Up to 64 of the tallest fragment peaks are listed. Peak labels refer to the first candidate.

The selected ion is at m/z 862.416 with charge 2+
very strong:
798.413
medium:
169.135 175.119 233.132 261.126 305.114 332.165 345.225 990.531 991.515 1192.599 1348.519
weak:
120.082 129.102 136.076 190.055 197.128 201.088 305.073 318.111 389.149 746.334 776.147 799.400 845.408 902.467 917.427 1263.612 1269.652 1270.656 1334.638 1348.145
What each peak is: y1 +R 175.119 | y8 990.531 | y10 +SD 1192.599 | y11 +A 1263.612 | b2 +M(ox)L 261.126 | b3 +A 332.165 | b2-CH4SO 197.128 | a2 233.132 | Imm-Y 136.076
Call: M(ox)LAEASDPAYLEEIR
ID confidence: fairly confident
PTMs: oxidation on M1 | Explained intensity: 28% | Cleavages seen: 6 of 14 | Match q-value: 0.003 | Taxon: Sordaria macrospora | Neutral mass: 1722.817 Da | Residues whose order the peaks leave open: M1-L2, S6-D7, P8-I14

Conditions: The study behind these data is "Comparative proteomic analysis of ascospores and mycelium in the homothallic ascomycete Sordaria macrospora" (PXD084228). The sample was prepared from Sordaria macrospora. The sample: genotype: wild type; medium: SWG medium. Digestion was done with trypsin. Which instrument and fragmentation? Q Exactive HF and HCD.